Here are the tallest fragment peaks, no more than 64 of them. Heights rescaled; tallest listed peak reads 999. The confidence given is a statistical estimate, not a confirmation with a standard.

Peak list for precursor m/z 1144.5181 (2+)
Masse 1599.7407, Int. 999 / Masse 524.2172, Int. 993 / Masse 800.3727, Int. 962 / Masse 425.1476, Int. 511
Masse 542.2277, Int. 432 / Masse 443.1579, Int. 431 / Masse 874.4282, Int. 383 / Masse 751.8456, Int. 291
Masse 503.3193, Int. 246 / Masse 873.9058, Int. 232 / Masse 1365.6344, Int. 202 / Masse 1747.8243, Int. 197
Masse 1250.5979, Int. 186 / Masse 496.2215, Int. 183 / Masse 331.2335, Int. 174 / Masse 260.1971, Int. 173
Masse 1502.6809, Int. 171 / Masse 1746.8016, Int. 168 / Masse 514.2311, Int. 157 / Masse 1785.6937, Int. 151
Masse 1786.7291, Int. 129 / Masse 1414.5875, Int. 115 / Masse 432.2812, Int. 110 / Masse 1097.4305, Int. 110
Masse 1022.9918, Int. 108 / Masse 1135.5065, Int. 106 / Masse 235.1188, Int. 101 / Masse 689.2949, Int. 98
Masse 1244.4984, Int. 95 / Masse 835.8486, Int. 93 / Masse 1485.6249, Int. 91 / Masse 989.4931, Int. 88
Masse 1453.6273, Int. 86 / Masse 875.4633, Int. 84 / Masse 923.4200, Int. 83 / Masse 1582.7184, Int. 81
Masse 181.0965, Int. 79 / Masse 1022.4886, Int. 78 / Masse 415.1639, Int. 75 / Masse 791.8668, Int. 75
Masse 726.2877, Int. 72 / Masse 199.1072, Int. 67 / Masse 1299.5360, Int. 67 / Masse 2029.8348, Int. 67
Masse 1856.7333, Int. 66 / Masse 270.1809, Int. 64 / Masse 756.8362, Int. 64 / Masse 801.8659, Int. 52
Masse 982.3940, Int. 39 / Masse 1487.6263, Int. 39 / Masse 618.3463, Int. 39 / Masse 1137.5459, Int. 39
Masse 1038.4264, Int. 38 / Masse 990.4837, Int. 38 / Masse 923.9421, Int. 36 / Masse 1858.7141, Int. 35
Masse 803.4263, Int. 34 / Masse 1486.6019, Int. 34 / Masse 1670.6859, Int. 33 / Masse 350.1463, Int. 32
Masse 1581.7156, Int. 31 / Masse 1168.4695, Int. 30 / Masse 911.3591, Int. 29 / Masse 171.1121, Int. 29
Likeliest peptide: C(pyrocam)TPTVFPHDNFDANADATALK (favoured)
Neutral mass: 2287.022 Da
Labelled peaks: 171.11 = int. TP-CO, 181.10 = int. TP-H2O, 199.11 = int. TP, 235.12 = int. PH, 260.20 = y2, 331.23 = y3, 350.15 = int. PHD, 415.16 = a4, 425.15 = b4-H2O, 432.28 = y4, 443.16 = b4, 503.32 = y5, 514.23 = a5, 524.22 = b5-H2O, 542.23 = b5, 618.35 = y6, 689.29 = b6, 726.29 = int. PHDNFD, 751.85 = y14^2+, 791.87 = y15-NH3^2+, 800.37 = y15^2+, 803.43 = y8, 835.85 = b15^2+, 873.91 = y16^2+, 923.42 = b8, 989.49 = y10, 1022.49 = y19^2+, 1022.99 = y19^2+ 13C, 1038.43 = b9, 1135.51 = parent-H2O^2+, 1250.60 = y12, 1299.54 = b11, 1365.63 = y13, 1414.59 = b12, 1485.62 = b13, 1502.68 = y14, 1581.72 = y15-H2O, 1582.72 = y15-NH3, 1599.74 = y15, 1670.69 = b15, 1746.80 = y16, 1785.69 = b16, 1856.73 = b17

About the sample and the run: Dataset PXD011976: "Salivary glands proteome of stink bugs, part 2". The sample was taken from Nezara viridula. Sample details: material: salivary glands; sex and stage: mature female; extract: soluble protein extract, trypsin digest. Digestion was done with trypsin. Acquisition instrument: Q Exactive Plus.